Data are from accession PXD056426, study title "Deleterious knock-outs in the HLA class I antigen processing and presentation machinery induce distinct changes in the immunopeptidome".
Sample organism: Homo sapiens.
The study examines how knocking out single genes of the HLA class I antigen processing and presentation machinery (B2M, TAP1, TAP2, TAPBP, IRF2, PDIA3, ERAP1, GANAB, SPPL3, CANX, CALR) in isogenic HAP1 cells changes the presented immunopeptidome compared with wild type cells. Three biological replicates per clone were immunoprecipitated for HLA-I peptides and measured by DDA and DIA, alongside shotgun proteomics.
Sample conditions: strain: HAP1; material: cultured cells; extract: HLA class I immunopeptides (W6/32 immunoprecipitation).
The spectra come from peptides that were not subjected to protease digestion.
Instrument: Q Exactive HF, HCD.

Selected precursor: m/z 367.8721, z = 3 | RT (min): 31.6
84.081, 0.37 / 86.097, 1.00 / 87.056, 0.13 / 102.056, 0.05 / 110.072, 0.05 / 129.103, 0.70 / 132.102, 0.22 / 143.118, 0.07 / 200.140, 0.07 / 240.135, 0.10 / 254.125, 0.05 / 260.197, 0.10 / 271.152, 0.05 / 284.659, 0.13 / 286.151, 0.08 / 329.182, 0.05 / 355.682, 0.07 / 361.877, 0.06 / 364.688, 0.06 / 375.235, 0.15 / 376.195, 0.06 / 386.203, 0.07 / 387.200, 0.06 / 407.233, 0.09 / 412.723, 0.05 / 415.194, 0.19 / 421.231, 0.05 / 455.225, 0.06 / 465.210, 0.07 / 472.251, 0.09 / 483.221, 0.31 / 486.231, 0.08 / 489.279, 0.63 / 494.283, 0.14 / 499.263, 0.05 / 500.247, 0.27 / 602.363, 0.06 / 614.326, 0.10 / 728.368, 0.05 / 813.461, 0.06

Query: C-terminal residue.
Leucine or isoleucine, L/I.

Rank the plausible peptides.
KEAGNINRSL
P(correct): 0.99

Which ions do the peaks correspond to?
- K-NH3 immonium, 84.081
- L/I immonium, 86.097
- N immonium, 87.056
- E immonium, 102.056
- y1+, 132.102
- b2-H2O+, 240.135
- int(NR), 271.152
- b3+, 329.182
- y3+, 375.235
- b4+, 386.203
- y4-NH3+, 472.251
- b5-NH3+, 483.221
- y4+, 489.279
- b5+, 500.247
- y5+, 602.363
Probably mixed in: REEAKNIKL/3 at m/z 367.55, with y2+ 260.197, b2+ 286.151, b3+ 415.194, b4+ 486.231, b5+ 614.326, b6+ 728.368